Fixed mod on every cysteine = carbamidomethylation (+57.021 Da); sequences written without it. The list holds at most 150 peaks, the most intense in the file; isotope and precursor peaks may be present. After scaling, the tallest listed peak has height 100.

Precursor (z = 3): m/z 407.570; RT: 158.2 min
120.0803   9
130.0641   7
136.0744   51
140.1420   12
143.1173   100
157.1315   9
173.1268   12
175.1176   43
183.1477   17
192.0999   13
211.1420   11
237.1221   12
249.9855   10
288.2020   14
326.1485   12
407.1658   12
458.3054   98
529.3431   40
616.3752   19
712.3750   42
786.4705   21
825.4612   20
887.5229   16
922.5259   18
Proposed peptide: GIYTGLSAGLLR
Posterior probability: 99%
Molecular formula: C55H93N15O16 | Calculated monoisotopic mass: 1219.6925 Da | Explained intensity: 65% | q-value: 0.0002 | Precursor neutral mass: 1219.688 Da
Fragment ions:
| m/z | ion |
|---|---|
| 175.1176 | y1 |
| 288.2020 | y2 |
| 458.3054 | y4 |
| 529.3431 | y5 |
| 616.3752 | y6 |
| 786.4705 | y8 |
| 887.5229 | y9 |
| 143.1173 | a2 |
| 136.0744 | imm Y |

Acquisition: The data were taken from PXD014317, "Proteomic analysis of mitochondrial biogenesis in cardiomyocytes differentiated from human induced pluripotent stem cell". Species in the dataset: Homo sapiens and Mus musculus. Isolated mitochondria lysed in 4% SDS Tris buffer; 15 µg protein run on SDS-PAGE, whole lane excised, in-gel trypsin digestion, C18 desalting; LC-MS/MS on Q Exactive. Sample conditions: material: iPSC-derived cardiomyocytes; time: day 40 of differentiation; extract: mitochondria-enriched protein extract. Enzyme used for proteolysis: trypsin. Instrument = Q Exactive.